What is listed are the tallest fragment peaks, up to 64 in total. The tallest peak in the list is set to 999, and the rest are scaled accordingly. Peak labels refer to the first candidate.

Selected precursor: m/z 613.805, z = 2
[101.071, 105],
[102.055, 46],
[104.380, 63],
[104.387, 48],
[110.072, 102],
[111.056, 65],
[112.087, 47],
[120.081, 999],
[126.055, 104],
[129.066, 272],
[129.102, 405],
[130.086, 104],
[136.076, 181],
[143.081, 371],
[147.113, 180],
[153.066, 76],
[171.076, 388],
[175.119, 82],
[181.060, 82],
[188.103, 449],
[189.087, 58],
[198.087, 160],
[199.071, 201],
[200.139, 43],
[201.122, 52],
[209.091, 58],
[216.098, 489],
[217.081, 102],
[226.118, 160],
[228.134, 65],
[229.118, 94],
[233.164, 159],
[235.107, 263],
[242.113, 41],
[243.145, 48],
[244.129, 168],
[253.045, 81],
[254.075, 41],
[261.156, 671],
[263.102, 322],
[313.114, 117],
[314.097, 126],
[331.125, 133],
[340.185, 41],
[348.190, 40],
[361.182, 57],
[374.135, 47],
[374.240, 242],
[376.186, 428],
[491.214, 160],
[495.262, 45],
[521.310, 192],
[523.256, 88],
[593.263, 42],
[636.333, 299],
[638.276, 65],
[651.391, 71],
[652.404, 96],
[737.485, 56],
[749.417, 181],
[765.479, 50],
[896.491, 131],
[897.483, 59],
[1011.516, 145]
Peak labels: 120.08 F immonium | 129.10 y1-H2O | 130.09 y1-NH3 | 147.11 y1 | 188.10 a2 | 189.09 TD-CO internal | 198.09 b2-H2O | 199.07 b2-NH3 | 200.14 IN-CO internal | 201.12 ID-CO internal | 216.10 b2 | 217.08 TD internal | 228.13 IN internal | 229.12 ID internal | 235.11 DF-CO internal | 243.15 y2-H2O | 244.13 y2-NH3 | 261.16 y2 | 263.10 DF internal | 313.11 b3-H2O | 314.10 b3-NH3 | 331.13 b3 | 374.24 y3 | 376.19 DFI internal | 491.21 DFID internal | 521.31 y4 | 523.26 FIDF internal | 636.33 y5 | 749.42 y6 | 896.49 y7 | 1011.52 y8
Proposed sequence: NTDFIDFINK
Conf.: almost certain, 99%
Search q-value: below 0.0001 | Source protein: Elongation factor Ts (tsf, Q7WJ93) | Residues: 88-97 | Stretches of unproven order: N1-T2

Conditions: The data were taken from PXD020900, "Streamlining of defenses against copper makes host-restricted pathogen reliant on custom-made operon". Organism: Bordetella bronchiseptica. The study examines how Bordetella species cope with copper excess. Bacteria grown in Stainer-Scholte medium with or without 2 mM CuSO4 were analysed by shotgun proteomics of soluble and insoluble fractions to find copper-induced proteins. Sample details: material: cells; medium: Stainer-Scholte medium. Cleaved with trypsin. The experiment used Q Exactive as its mass spectrometer.